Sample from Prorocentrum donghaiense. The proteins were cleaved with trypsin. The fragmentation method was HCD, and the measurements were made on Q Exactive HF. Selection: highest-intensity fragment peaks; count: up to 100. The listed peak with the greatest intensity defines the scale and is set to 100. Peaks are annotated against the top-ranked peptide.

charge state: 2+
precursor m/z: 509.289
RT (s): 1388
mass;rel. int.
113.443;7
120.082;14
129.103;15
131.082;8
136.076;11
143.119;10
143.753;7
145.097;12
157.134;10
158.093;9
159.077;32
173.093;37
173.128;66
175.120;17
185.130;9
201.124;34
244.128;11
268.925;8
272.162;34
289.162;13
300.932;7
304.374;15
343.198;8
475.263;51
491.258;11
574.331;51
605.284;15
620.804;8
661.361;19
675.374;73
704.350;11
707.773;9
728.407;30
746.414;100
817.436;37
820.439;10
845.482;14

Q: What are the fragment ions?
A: 131.082 [a(2)+] | 145.097 [int AT-CO] | 157.134 [int IA-CO] | 158.093 [y(1)-NH3+] | 159.077 [b(2)+] | 173.093 [int AT] | 173.128 [int TV-CO] | 175.120 [y(1)+] | 185.130 [int IA] | 201.124 [int TV] | 244.128 [int SVG] | 272.162 [b(3)+] | 289.162 [y(3)+] | 343.198 [b(4)+] | 475.263 [y(5)+] | 574.331 [y(6)+] | 675.374 [y(7)+] | 728.407 [y(8)-H2O+] | 746.414 [y(8)+]

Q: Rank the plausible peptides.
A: TGIATVSVGGR, probability 99%